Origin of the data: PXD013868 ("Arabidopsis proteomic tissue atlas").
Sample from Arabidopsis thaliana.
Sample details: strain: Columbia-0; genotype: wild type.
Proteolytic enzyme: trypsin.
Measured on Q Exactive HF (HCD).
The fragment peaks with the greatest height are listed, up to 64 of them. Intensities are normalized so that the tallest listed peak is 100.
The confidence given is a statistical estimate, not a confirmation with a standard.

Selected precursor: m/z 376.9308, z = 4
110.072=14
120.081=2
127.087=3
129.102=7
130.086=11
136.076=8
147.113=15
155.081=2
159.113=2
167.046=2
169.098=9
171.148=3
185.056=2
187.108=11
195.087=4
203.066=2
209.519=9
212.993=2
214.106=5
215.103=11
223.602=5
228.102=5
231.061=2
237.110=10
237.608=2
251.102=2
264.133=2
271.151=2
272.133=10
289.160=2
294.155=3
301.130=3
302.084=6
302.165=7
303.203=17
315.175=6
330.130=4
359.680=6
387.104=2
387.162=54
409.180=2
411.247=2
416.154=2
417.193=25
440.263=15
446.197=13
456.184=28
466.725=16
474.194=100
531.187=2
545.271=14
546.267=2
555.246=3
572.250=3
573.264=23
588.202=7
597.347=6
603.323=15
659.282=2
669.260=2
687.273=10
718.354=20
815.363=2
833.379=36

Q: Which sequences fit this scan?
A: RDDSVVDDYHGVK
Estimated probability: 0.99
Not ruled out: nothing close

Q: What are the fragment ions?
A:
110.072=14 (H immonium)
120.081=2 (unassigned)
127.087=3 (unassigned)
129.102=7 (y1-H2O)
130.086=11 (y1-NH3)
136.076=8 (Y immonium)
147.113=15 (y1)
155.081=2 (unassigned)
159.113=2 (int. SV-CO)
167.046=2 (unassigned)
169.098=9 (int. SV-H2O)
171.148=3 (unassigned)
185.056=2 (int. DS-H2O)
187.108=11 (int. SV)
195.087=4 (int. HG)
203.066=2 (int. DS)
209.519=9 (unassigned)
212.993=2 (unassigned)
214.106=5 (unassigned)
215.103=11 (int. VD)
223.602=5 (unassigned)
228.102=5 (unassigned)
231.061=2 (int. DD)
237.110=10 (unassigned)
237.608=2 (unassigned)
251.102=2 (unassigned)
264.133=2 (unassigned)
271.151=2 (unassigned)
272.133=10 (b2)
289.160=2 (unassigned)
294.155=3 (int. HGV)
301.130=3 (int. YH)
302.084=6 (unassigned)
302.165=7 (y5²⁺)
303.203=17 (y3)
315.175=6 (unassigned)
330.130=4 (int. VDD)
359.680=6 (y6²⁺)
387.104=2 (unassigned)
387.162=54 (b3)
409.180=2 (unassigned)
411.247=2 (unassigned)
416.154=2 (int. DYH)
417.193=25 (y7²⁺)
440.263=15 (y4)
446.197=13 (a4)
456.184=28 (b4-H2O)
466.725=16 (y8²⁺)
474.194=100 (b4)
531.187=2 (int. DDYH)
545.271=14 (a5)
546.267=2 (unassigned)
555.246=3 (b5-H2O)
572.250=3 (unassigned)
573.264=23 (b5)
588.202=7 (unassigned)
597.347=6 (unassigned)
603.323=15 (y5)
659.282=2 (unassigned)
669.260=2 (unassigned)
687.273=10 (unassigned)
718.354=20 (y6)
815.363=2 (y7-H2O)
833.379=36 (y7)

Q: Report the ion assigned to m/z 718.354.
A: mz=718.354; ion=y6; description=the last 6 residues (DYHGVK), charge 1+

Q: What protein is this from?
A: Prolyl endopeptidase (At1g76140, F4I2A0), residues 82 to 94; it is shared, with other genes numbering 5.

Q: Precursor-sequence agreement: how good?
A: Expected m/z 376.9311; deviation -0.9 ppm.

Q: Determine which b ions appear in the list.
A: b2, b3, b4 and b5.